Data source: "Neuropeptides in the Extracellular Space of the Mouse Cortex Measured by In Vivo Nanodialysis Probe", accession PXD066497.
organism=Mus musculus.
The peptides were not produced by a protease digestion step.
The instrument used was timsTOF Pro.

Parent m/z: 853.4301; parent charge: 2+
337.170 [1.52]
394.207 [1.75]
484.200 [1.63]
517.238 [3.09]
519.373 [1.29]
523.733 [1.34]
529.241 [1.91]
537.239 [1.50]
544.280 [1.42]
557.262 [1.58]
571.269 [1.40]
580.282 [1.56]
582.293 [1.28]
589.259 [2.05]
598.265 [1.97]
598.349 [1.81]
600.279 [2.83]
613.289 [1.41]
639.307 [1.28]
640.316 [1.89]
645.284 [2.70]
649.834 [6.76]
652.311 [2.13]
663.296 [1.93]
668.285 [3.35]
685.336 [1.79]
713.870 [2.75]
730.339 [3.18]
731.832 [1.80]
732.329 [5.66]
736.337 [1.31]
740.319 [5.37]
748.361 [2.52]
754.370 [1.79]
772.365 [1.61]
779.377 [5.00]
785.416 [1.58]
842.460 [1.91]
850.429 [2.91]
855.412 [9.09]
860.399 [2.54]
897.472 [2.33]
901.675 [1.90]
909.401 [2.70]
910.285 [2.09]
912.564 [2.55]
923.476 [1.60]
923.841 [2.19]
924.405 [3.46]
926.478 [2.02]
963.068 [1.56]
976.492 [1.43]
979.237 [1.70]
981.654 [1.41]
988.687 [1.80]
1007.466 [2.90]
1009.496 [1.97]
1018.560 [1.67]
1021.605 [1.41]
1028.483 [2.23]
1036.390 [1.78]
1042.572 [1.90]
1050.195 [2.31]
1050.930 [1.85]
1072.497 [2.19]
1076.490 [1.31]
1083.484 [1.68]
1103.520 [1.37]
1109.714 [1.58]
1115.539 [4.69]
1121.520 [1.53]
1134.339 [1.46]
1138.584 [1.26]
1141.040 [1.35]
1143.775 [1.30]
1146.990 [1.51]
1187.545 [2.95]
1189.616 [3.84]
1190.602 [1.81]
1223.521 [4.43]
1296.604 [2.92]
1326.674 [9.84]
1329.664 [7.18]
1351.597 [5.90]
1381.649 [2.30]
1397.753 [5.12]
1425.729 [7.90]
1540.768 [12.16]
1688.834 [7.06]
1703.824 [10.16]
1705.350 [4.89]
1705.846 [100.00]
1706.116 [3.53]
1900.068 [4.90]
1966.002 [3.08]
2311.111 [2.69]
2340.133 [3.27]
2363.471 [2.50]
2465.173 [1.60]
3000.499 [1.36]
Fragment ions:
m/z 517.238: y4
m/z 732.329: y7
m/z 860.399: y8
m/z 1007.466: y9
m/z 1223.521: y11
m/z 598.349: b5
m/z 1189.616: b11
m/z 1326.674: b12
m/z 1425.729: b13
m/z 1540.768: b14
m/z 731.832: y13-NH3++
m/z 1397.753: a13
m/z 1705.846: precursor
Peptide candidates:
1. LLQKDTFQSGAHVDF	0.90
Share of listed intensity explained: 42%
Bonds covered: 9 of 14
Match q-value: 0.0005
Source protein: Sepiapterin reductase (Spr, Q64105)
Location: 245-259
Order taken from the database: L1-K4, S9-A11